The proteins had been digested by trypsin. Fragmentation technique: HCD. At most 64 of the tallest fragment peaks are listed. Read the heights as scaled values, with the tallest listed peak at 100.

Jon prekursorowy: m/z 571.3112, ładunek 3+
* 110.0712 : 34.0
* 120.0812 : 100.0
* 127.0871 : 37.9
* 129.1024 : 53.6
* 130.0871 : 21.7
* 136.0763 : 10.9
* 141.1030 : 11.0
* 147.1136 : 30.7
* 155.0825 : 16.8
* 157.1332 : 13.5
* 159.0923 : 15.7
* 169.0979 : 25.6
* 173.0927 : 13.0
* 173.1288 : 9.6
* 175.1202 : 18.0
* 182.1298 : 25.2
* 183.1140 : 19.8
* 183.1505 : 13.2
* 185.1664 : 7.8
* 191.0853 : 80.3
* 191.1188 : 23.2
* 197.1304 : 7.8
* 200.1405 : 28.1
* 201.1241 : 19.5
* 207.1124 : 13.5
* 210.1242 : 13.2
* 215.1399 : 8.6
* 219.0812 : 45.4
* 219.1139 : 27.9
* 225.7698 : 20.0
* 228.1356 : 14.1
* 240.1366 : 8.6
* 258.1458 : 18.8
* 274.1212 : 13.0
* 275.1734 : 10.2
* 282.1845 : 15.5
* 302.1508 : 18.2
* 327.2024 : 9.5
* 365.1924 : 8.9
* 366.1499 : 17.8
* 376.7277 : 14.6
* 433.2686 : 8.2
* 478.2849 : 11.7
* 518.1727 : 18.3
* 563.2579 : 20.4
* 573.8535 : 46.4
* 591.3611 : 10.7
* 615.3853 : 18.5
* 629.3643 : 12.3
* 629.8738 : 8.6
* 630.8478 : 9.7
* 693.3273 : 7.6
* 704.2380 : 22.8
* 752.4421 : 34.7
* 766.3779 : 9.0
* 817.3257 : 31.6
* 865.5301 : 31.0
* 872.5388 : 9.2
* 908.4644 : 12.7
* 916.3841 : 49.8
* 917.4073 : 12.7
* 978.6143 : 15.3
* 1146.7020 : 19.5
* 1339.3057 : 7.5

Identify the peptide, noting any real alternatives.
M[+15.9949]AFAEPAILHNLLQK (99%)

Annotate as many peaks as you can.
immonium H 110.0712 | immonium F 120.0812 | y1-H2O 129.1024 | y1-NH3 130.0871 | PA-CO internal 141.1030 | y1 147.1136 | b2-CH4SO 155.0825 | PA internal 169.0979 | a2 191.0853 | AF-CO internal 191.1188 | NL-CO internal 200.1405 | b2 219.0812 | AF internal 219.1139 | NL internal 228.1356 | y2-NH3 258.1458 | y2 275.1734 | PAI internal 282.1845 | b3-CH4SO 302.1508 | LHN internal 365.1924 | b3 366.1499 | y6++ 376.7277 | y7++ 433.2686 | y10++ 573.8535 | y5 615.3853 | y6 752.4421 | y7 865.5301 | y8 978.6143 | y10 1146.7020